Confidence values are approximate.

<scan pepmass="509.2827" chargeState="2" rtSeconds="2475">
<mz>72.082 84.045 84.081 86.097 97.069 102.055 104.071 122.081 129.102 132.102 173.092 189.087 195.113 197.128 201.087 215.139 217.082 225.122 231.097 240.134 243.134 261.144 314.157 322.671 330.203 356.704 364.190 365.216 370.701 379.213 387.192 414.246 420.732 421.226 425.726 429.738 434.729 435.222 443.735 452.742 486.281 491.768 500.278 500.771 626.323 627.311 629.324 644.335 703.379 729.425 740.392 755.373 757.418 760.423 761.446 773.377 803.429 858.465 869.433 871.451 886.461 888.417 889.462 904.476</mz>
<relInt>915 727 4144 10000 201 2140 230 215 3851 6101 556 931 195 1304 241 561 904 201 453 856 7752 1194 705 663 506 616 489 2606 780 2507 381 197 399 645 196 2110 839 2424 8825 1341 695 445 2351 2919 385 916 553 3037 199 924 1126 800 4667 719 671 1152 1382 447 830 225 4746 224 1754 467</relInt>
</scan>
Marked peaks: 132.10: y1, 261.14: y2, 760.42: y6, 889.46: y7, 414.25: b3, 644.34: b5, 322.67: b5^2+, 757.42: b6, 379.21: b6^2+, 886.46: b7, 443.74: b7^2+, 243.13: y2-H2O, 871.45: y7-H2O, 240.13: b2-H2O, 626.32: b5-H2O, 627.31: b5-NH3, 314.16: b5-NH3^2+, 740.39: b6-NH3, 370.70: b6-NH3^2+, 869.43: b7-NH3, 434.73: b7-H2O^2+, 435.22: b7-NH3^2+, 729.43: a6, 858.47: a7, 500.28: p-H2O^2+, 500.77: p-NH3^2+, 231.10: internal TE, 84.05: imm(E-H2O), 84.08: imm(K-NH3), 86.10: imm(L/I), 102.06: imm(E)
Peptide matches:
#1 KERTEIEL (secure, 98%)
Mods: none | Theoretical neutral mass: 1016.5502 Da | Precursor error: +0.6 ppm | Share of listed intensity explained: 74% | Bonds covered: 6 of 7 | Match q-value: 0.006 | Protein: Formin-binding protein 1 (FNBP1, Q96RU3) | Observed mass: 1016.551 Da | Residues the ladder does not order: T4-E5

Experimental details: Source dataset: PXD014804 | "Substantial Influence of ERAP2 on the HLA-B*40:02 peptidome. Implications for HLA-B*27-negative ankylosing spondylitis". Species sampled: Homo sapiens. Sample conditions: strain: HMy2.C1R transfected with HLA-B*40:02; material: B lymphoblastoid cells; extract: HLA class I-bound peptides (W6/32 immunoaffinity, acid elution). The analysis was done without digesting the sample with a protease. Mass spectrometer Q Exactive, fragmentation HCD.